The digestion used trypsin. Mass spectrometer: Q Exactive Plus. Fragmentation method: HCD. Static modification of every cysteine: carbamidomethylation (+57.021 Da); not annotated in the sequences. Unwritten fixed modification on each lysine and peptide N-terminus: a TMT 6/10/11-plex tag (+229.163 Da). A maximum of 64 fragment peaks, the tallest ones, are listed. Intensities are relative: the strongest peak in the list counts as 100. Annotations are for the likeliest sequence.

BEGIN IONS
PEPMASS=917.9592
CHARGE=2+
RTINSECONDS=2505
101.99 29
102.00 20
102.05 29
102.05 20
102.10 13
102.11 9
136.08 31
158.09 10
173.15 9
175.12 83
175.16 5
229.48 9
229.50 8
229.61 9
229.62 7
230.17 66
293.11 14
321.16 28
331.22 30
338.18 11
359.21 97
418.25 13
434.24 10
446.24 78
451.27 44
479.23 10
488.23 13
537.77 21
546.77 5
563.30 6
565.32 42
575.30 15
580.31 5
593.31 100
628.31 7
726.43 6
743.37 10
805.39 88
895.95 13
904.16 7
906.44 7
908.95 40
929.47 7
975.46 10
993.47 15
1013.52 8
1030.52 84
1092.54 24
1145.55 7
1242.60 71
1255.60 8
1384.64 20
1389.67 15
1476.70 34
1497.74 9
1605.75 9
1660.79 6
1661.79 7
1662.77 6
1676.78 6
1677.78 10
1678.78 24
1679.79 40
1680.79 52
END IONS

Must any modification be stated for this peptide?
No, none to report.

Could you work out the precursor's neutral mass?
1833.904 Da. Working: subtract the proton mass 1.00728 from the m/z, then multiply by 2.

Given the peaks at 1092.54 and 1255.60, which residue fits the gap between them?
Gap: 163.06 | Match: tyrosine (Y) | Residue mass: 163.06

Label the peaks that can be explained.
y1 +R: 175.12
y2 +Y: 338.18
y3 +L: 451.27
y4 +E: 580.31
y5 +Y: 743.37
y7 +SV: 929.47
y8 +T: 1030.52
y9 +D: 1145.55
y10 +P: 1242.60
y11 +F: 1389.67
y12 +S: 1476.70
b1 +E: 359.21
b2 +S: 446.24
b3 +F: 593.31
b5 +PD: 805.39
b6 +T: 906.44
b7 +S: 993.47
b8 +V: 1092.54
b9 +Y: 1255.60
b10 +E: 1384.64
b11 +L: 1497.74
b12 +Y: 1660.79
y1-NH3: 158.09
y2-NH3: 321.16
y3-NH3: 434.24
b3-H2O: 575.30
b7-H2O: 975.46
a1: 331.22
a2: 418.25
a3: 565.32
p-H2O++: 908.95
int(YE): 293.11
imm(Y): 136.08
whole tag: 230.17
b12 iso1: 1661.79

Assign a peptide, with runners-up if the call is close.
ESFPDTSVYELYR
Confidence in the match: 99%

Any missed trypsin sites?
None.

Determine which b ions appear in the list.
b1, b2, b3, b5, b6, b7, b8, b9, b10, b11 and b12.

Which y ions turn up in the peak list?
y1, y2, y3, y4, y5, y7, y8, y9, y10, y11 and y12.